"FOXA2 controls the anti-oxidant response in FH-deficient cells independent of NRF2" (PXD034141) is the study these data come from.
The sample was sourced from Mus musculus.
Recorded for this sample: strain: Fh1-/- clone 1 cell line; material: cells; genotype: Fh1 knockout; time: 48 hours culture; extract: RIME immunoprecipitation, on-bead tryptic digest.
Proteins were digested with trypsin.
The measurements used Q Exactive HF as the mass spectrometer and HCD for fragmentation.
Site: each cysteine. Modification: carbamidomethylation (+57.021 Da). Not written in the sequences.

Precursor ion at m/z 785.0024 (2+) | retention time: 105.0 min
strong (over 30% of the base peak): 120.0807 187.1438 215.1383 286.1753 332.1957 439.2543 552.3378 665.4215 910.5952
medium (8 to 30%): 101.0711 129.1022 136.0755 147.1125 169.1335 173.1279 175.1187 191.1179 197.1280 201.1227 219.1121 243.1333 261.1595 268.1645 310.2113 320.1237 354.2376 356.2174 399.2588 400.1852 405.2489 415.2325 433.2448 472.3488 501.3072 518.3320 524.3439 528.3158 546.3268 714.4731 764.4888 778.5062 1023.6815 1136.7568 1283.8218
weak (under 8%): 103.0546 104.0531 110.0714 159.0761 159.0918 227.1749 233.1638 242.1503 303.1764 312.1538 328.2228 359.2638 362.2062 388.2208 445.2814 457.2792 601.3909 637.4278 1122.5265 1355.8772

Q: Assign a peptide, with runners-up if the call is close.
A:
* TLAFLIPVIELIVK, probability 0.99

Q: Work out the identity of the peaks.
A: y1 at 147.11, y3 at 359.26, y4 at 472.35, y5 at 601.39, y6 at 714.47, y8 at 910.60, y9 at 1023.68, y10 at 1136.76, y11 at 1283.82, b2 at 215.14, b3 at 286.18, b4 at 433.24, b5 at 546.33, y1-H2O at 129.10, b2-H2O at 197.13, b3-H2O at 268.16, b4-H2O at 415.23, b5-H2O at 528.32, a2 at 187.14, a4 at 405.25, a5 at 518.33, int. AF-CO at 191.12, int. AF at 219.11, int. LI at 227.17, int. FL-CO at 233.16, int. IE at 243.13, int. FL at 261.16, int. IPV at 310.21, int. LAF at 332.20, int. IEL at 356.22, int. PVIE at 439.25, int. LAFL at 445.28, int. PVIEL at 552.34, int. PVIELI at 665.42, imm F at 120.08

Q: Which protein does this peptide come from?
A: ATP-dependent RNA helicase DDX18 (Ddx18, Q8K363), residues 220 to 233.

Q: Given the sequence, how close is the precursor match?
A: -3.2 ppm, based on a calculated m/z of 785.0049.

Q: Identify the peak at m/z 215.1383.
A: It is b2 at m/z 215.1383: the first 2 residues (TL), charge 1+.

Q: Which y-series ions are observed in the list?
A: y1, y3, y4, y5, y6, y8, y9, y10 and y11.